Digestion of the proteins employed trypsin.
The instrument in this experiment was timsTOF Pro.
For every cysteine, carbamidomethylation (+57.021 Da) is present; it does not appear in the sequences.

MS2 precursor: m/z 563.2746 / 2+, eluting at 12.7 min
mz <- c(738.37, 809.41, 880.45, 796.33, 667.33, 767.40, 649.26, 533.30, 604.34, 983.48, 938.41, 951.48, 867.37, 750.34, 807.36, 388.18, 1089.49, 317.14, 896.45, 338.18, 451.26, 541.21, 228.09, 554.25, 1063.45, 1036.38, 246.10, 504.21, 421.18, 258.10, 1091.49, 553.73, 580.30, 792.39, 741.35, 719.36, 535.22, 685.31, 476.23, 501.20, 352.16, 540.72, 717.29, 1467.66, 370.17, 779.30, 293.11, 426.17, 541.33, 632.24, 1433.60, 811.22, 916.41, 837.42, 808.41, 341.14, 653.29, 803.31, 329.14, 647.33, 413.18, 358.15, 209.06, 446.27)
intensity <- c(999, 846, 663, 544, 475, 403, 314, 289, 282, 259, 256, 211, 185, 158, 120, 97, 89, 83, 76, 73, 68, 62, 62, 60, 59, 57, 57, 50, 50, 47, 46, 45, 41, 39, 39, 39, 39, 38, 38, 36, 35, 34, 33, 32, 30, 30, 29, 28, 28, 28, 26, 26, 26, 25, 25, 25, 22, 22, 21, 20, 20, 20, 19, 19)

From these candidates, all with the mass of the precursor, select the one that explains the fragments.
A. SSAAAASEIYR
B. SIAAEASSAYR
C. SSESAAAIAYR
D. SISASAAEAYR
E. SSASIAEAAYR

Answer: A

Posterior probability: 99%
Assigned peaks:
738.37 y6
809.41 y7
880.45 y8
667.33 y5
951.48 y9
388.18 b5
317.14 b4
338.18 y2
451.26 y3
228.09 b3-H2O
246.10 b3
580.30 y4
792.39 y7-NH3
476.23 y9(2+)
370.17 b5-H2O
Probably mixed in: GEAAFNNMDR (2+, m/z 562.74): b3 258.10, b4 329.14, y3 421.18, y5 649.26, y6 796.33, y7 867.37, y8 938.41